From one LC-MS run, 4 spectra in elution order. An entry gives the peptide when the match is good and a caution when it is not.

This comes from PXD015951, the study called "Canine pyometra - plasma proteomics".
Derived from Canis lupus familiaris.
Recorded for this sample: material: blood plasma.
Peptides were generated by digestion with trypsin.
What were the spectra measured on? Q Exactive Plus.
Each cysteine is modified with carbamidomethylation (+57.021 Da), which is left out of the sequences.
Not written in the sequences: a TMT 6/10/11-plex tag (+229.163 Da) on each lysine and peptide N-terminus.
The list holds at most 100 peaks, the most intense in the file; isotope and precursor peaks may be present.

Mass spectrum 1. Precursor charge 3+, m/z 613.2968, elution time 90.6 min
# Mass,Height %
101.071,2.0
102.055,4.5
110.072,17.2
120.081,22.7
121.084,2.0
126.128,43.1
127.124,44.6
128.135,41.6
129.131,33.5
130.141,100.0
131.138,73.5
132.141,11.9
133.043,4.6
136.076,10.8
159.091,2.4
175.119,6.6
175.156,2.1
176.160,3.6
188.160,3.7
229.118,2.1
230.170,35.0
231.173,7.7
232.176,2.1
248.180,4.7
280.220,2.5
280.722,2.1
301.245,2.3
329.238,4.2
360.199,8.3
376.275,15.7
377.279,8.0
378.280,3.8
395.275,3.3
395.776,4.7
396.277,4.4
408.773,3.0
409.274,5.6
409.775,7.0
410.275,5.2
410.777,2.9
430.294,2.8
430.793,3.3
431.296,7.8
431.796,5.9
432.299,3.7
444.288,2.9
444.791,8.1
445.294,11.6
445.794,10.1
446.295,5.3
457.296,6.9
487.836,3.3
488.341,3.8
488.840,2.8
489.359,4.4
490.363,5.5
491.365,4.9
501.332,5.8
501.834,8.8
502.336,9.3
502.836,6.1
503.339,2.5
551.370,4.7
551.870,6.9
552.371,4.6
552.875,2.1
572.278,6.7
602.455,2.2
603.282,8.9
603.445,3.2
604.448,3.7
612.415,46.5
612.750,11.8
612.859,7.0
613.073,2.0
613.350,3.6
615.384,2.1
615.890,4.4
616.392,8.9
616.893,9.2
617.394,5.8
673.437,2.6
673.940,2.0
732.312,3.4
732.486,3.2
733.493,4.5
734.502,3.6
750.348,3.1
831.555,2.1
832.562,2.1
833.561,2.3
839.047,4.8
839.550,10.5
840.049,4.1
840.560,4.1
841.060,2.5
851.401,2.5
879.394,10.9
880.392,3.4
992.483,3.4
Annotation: 101.071: imm. Q, 102.055: imm. E, 120.081: imm. F, 121.084: imm. F 13C, 126.128: reporter, 127.124: reporter, 128.135: reporter, 129.131: reporter, 130.141: reporter, 131.138: reporter, 132.141: reporter 13C, 133.043: imm. C(cam), 175.119: y1, 230.170: whole tag, 231.173: whole tag 13C, 232.176: whole tag 13C2, 360.199: y3, 572.278: y5, 603.282: b3, 732.312: y6, 750.348: b4, 851.401: a5, 879.394: b5, 880.392: b5 13C, 992.483: b6
What it could be:
* EEDFELLCPDGQR at M+1 - 99%
Monoisotopic mass: 1835.8563 Da | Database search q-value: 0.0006

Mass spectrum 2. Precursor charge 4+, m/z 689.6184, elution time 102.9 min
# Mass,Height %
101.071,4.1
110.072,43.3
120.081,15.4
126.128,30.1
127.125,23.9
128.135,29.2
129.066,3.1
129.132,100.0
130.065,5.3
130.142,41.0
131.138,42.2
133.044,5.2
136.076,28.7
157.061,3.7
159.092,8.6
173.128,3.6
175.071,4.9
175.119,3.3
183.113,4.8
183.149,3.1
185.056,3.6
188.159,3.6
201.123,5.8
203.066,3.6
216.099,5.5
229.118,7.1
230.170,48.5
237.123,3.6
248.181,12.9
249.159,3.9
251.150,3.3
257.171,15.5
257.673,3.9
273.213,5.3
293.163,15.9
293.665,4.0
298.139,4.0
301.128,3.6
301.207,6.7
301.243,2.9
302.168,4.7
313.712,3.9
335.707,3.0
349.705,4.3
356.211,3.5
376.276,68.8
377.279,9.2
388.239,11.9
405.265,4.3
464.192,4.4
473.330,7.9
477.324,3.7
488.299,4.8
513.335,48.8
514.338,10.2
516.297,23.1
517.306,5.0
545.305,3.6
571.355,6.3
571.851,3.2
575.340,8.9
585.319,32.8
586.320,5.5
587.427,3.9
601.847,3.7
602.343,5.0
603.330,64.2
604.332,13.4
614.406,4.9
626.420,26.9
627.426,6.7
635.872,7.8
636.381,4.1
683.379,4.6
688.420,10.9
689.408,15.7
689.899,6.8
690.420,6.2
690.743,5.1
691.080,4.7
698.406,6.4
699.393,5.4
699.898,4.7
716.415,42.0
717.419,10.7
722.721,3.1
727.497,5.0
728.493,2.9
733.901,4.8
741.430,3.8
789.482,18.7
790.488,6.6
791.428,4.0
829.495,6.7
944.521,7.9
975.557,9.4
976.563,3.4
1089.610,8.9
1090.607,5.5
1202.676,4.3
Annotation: nothing assigned
What it could be: unknown

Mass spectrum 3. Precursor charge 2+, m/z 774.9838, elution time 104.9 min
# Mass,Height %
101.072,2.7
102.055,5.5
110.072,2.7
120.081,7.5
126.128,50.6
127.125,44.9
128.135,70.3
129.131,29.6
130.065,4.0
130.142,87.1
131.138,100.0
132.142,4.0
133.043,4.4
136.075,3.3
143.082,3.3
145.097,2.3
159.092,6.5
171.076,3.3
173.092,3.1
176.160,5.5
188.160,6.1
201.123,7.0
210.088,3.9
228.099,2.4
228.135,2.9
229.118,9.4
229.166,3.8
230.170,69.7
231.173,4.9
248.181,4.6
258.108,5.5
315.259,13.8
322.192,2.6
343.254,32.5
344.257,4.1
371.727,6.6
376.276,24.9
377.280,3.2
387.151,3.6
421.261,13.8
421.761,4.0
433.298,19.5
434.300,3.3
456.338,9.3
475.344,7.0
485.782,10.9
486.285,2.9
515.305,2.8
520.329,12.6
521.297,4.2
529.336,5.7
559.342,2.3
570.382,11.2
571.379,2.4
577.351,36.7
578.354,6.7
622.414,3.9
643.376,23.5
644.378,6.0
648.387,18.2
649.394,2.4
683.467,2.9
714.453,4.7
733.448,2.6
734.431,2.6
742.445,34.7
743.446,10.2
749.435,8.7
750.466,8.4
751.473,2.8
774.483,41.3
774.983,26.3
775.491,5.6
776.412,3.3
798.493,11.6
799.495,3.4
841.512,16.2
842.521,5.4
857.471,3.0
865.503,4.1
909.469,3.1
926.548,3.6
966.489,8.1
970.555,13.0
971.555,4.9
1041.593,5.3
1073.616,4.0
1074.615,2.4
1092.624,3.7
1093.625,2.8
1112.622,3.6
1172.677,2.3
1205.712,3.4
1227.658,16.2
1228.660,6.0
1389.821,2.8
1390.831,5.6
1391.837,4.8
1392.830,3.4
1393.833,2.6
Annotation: 101.072: imm. Q, 120.081: imm. F, 126.128: reporter, 127.125: reporter, 128.135: reporter, 129.131: reporter, 130.142: reporter, 131.138: reporter, 132.142: reporter 13C, 230.170: whole tag, 231.173: whole tag 13C, 315.259: a1, 343.254: b1, 344.257: b1 13C, 376.276: y1, 377.280: y1 13C, 456.338: b2, 475.344: y2, 570.382: b3, 622.414: y3, 683.467: b4, 733.448: y4-NH3, 750.466: y4, 751.473: y4 13C, 774.483: prec++, 774.983: prec++ 13C, 775.491: prec++ 13C2, 798.493: b5, 799.495: b5 13C, 865.503: y5, 926.548: b6, 1073.616: b7, 1074.615: b7 13C, 1092.624: y7, 1093.625: y7 13C, 1172.677: b8, 1205.712: y8
What it could be:
* LINIDQFVK at M+1 - 99%
Monoisotopic mass: 1546.9489 Da | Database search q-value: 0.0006

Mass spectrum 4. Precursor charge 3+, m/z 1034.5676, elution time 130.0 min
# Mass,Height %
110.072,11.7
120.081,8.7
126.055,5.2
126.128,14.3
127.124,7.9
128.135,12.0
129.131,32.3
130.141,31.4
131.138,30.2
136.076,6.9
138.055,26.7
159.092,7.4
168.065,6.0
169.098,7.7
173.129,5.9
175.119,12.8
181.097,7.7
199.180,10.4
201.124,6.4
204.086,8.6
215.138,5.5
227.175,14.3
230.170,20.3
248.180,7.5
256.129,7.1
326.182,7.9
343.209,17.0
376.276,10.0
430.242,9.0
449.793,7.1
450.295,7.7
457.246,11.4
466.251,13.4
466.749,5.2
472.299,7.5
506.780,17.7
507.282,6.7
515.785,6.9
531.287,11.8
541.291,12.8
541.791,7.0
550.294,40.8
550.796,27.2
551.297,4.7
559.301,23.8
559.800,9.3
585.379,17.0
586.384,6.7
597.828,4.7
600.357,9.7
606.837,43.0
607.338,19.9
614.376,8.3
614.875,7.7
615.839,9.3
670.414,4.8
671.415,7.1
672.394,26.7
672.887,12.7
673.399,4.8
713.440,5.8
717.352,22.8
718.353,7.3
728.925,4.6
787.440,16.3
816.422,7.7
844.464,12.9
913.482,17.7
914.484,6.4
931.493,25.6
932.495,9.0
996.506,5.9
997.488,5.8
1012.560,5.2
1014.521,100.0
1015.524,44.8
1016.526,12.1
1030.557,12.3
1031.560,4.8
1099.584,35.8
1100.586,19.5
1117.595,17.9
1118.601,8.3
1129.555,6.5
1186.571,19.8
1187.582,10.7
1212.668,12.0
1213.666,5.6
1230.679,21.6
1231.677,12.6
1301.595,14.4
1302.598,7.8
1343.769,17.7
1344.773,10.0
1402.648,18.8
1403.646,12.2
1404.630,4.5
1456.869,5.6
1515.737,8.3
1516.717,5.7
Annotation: nothing assigned
What it could be: unknown